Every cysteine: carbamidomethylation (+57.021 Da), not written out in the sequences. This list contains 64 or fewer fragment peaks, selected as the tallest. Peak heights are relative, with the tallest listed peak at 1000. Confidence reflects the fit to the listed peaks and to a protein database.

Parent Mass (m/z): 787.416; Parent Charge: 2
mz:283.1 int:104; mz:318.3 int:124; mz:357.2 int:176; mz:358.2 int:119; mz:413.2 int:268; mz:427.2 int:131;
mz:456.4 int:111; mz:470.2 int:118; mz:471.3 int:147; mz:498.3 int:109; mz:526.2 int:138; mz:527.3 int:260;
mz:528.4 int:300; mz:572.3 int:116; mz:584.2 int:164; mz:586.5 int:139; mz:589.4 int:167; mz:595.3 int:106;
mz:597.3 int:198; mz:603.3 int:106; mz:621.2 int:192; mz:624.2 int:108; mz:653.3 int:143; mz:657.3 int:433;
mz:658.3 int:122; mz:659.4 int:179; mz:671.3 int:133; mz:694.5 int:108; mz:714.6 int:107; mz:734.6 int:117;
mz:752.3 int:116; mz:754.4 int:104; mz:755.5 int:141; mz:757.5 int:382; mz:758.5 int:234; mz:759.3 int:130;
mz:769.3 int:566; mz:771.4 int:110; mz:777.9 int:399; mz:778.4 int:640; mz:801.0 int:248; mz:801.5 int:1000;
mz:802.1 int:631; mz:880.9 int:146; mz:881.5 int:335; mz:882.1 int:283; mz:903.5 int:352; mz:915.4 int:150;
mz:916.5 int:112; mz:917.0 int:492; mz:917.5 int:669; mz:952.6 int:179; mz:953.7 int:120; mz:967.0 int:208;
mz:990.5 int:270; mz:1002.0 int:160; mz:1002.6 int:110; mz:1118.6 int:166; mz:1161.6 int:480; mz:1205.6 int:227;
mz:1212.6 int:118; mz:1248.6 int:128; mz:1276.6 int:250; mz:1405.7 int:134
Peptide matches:
- ALLASGASPNAAFLDR	99%
Modified residues: none | Elemental formula: C69H112N20O22 | Calculated monoisotopic mass: 1572.8260 Da | Share of listed intensity explained: 19% | Protein: Uncharacterized protein (AB1Y20_022719, A0AB34JH48) | Protein positions: 195-210 | Neutral mass: 1572.817 Da | Order not shown by the fragments: A1-L3, G6-A7, P9-A11, A12-R16
Interpreted peaks:
y5	621.2
y8 +PNA	903.5
y9 +S	990.5
y11 +GA	1118.6
y12 +S	1205.6
y13 +A	1276.6
b5	456.4
b7 +GA	584.2
b8 +S	671.3
b8-18	653.3
y12(2+) or y5-18	603.3
p-18(2+)	778.4

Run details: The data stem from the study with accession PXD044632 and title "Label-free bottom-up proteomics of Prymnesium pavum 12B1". This one is from Prymnesium parvum. The sample: strain: 12B1; material: lyophilized cell pellet; extract: tryptic peptides (urea/SDS lysate). Digested with trypsin. Recorded with CID fragmentation (instrument: Orbitrap Fusion). The fragment scans are low resolution (about ±0.5 m/z).